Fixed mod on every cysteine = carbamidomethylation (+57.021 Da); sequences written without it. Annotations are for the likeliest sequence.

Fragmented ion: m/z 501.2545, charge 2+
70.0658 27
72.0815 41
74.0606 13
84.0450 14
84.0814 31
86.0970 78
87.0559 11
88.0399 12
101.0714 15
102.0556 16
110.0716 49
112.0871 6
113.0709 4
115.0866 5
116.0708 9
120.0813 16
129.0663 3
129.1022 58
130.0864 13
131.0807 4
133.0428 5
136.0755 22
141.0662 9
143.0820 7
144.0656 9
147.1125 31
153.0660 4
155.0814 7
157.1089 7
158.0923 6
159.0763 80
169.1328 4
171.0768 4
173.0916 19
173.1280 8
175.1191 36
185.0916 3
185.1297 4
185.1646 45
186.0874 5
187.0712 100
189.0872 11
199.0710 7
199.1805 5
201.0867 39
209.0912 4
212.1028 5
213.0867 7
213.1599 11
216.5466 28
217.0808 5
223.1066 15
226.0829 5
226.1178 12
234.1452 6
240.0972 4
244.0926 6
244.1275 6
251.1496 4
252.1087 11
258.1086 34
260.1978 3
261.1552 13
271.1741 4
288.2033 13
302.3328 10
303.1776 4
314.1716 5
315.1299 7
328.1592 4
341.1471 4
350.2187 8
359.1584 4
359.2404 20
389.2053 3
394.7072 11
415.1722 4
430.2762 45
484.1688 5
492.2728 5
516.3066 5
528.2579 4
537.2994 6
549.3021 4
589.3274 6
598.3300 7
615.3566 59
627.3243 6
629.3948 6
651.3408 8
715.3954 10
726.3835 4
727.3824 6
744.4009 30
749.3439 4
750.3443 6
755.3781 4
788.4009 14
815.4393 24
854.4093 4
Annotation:
  175.1191 y(1) +R
  288.2033 y(2) +L
  359.2404 y(3) +A
  430.2762 y(4) +A
  615.3566 y(6) +NA
  744.4009 y(7) +E
  815.4393 y(8) +A
  187.0712 b(2) +DA
  258.1086 b(3) +A
  157.1089 y(1)-H2O
  158.0923 y(1)-NH3
  271.1741 y(2)-NH3
  598.3300 y(6)-NH3
  726.3835 y(7)-H2O
  240.0972 b(3)-H2O
  484.1688 b(5)-NH3
  88.0399 a(1)
  159.0763 a(2)
  315.1299 int. AEN
  328.1592 int. NAAA
  84.0450 immonium E-H2O
  86.0970 immonium L/I
  87.0559 immonium N
  102.0556 immonium E
  112.0871 immonium R-NH3
Peptide: DAAENAAALR 99%
Elemental formula: C40H68N14O16
Monoisotopic mass: 1000.4938 Da
Mass error: +0.7 ppm
Explained intensity: 43%
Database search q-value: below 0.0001
Order not fixed by the main ion series: D1-A2, N5-A6

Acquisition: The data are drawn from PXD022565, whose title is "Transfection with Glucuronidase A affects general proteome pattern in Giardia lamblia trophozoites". Sample source (organism): Giardia duodenalis assemblage B. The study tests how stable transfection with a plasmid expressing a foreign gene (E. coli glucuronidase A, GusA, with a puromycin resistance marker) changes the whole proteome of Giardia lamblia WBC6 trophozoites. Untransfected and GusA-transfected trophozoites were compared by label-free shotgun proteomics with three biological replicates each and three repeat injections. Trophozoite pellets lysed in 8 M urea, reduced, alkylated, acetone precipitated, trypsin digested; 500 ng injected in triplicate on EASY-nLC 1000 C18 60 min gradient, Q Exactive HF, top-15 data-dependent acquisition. Digestion enzyme: trypsin. The spectra come from Q Exactive HF, and fragmentation was by HCD.